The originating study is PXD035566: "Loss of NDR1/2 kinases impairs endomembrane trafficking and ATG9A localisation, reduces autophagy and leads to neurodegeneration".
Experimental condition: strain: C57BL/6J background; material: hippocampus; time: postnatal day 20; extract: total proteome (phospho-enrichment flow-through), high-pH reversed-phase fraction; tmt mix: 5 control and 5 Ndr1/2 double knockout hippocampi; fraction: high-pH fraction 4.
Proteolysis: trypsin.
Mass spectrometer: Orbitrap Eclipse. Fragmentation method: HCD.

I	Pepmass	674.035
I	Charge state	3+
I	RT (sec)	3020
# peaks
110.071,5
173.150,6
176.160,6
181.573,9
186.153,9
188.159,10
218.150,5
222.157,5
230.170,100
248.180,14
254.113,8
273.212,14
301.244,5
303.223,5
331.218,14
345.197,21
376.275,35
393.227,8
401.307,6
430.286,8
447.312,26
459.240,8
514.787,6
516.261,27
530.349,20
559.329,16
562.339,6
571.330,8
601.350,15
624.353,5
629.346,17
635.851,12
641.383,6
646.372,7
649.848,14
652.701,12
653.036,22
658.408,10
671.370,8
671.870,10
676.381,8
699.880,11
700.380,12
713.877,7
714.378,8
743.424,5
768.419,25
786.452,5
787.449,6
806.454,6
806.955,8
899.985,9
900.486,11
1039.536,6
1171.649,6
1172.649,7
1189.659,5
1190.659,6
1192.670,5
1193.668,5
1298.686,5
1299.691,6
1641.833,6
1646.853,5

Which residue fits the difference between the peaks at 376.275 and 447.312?
The peaks are 71.037 apart, matching alanine (A) with residue mass 71.037.

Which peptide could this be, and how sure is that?
[+229.1629]-DNGIRPSSLEQM[+15.9949]AK[+229.1629]
Probability: 99%
Next best: none

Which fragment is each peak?
| m/z | ion |
|---|---|
| 376.28 | y1 |
| 447.31 | y2 |
| 345.20 | b1 |
| 459.24 | b2 |
| 516.26 | b3 |
| 629.35 | b4 |
| 393.23 | b5^2+ |
| 1298.69 | b10 |
| 649.85 | b10^2+ |
| 713.88 | b11^2+ |
| 430.29 | y2-NH3 |
| 530.35 | y3-CH4SO |
| 658.41 | y4-CH4SO |
| 787.45 | y5-CH4SO |
| 1171.65 | y9-CH4SO |
| 768.42 | b5-NH3 |
| 1039.54 | b8-NH3 |
| 601.35 | a4 |
| 652.70 | precursor-CH4SO^3+ |
| 230.17 | whole tag |
| 653.04 | precursor-CH4SO^3+ 13C |
| 714.38 | b11^2+ 13C |
| 1172.65 | y9-CH4SO 13C |
| 1299.69 | b10 13C |

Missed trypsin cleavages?
No missed cleavages.

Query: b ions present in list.
b1, b2, b3, b4, b5, b10 and b11.

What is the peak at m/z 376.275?
m/z 376.275 represents y1, namely the last residue (K), charge 1+.